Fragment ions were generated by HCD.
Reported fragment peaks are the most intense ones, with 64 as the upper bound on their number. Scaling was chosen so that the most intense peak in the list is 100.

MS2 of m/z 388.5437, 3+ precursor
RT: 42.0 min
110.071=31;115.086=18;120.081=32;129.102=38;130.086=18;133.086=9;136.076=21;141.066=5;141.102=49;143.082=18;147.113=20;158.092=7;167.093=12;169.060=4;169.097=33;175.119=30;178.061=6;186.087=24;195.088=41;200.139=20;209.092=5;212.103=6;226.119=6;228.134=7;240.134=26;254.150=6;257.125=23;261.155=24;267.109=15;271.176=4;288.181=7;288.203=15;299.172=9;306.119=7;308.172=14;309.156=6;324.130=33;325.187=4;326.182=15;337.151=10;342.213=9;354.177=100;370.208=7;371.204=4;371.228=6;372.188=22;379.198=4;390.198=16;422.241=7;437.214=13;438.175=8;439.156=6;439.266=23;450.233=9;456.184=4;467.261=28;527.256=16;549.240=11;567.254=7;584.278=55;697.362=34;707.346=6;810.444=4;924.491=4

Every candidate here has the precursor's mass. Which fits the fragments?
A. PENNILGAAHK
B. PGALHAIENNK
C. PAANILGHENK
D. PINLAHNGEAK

C

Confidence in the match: very high, 99%
Peaks accounted for: 354.177: b_4; 584.278: y_5; 141.102: a_2; 195.088: int(GH); 129.102: y_1-H2O; 697.362: y_6; 324.130: int(GHE); 169.097: b_2; 110.071: imm(H); 467.261: b_5; 240.134: b_3; 186.087: int(AN); 261.155: y_2; 439.266: a_5; 257.125: int(AAN); 372.188: y_3-H2O; 147.113: y_1; 200.139: int(NI-CO); 130.086: y_1-NH3; 115.086: int(AA-CO); 143.082: int(AA); 390.198: y_3; 527.256: y_4; 326.182: a_4; 267.109: int(HE); 308.172: int(LGH); 437.214: int(LGHE); 167.093: int(GH-CO); 337.151: b_4-NH3; 299.172: int(ANI); 450.233: b_5-NH3; 438.175: int(GHEN); 567.254: y_5-NH3; 228.134: int(NI); 306.119: int(GHE-H2O); 370.208: int(AANI); 158.092: int(AN-CO); 924.491: y_8; 810.444: y_7